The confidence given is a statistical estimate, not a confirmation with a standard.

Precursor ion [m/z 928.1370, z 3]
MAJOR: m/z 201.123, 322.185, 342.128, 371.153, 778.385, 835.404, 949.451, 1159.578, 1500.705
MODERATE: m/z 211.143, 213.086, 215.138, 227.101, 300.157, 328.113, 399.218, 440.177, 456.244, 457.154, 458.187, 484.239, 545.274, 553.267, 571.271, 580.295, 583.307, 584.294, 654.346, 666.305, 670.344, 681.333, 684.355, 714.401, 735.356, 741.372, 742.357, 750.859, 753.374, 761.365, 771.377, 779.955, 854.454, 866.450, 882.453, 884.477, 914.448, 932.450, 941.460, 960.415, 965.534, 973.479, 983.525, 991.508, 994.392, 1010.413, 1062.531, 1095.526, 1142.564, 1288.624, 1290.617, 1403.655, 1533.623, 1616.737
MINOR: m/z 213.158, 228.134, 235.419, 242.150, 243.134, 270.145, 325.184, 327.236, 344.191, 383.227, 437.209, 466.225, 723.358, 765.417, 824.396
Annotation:
b2 201.123
int. PI 211.143
int. DP 213.086
int. VL 213.158
int. EP 227.101
int. IN 228.134
y2 322.185
int. PIN 325.184
int. DPD 328.113
int. PDE 342.128
int. PSAD 371.153
b4-H2O 383.227
y3 437.209
int. DPDE 457.154
y8-H2O++ 466.225
int. PSADI 484.239
y10++ 580.295
int. PSADIV 583.307
int. PDEPIN 666.305
y5 681.333
y13++ 750.859
b8-H2O 753.374
y6-NH3 761.365
b8 771.377
y6 778.385
y7 835.404
b9-H2O 866.450
b9 884.477
y17-NH3++ 941.460
y8 949.451
b10-H2O 965.534
b10 983.525
y9 1062.531
y10-NH3 1142.564
y10 1159.578
y11 1288.624
y12 1403.655
y13 1500.705
Shortlist:
1) TVLSPSADIVAIDPDEPINGPPFDFR (almost certain, 99%)
Mass error: +1.1 ppm
Bonds covered: 15 of 25

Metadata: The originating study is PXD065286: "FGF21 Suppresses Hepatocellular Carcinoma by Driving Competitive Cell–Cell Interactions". Organism of origin: Canis lupus familiaris. Protein cleavage by trypsin. Acquired on Q Exactive.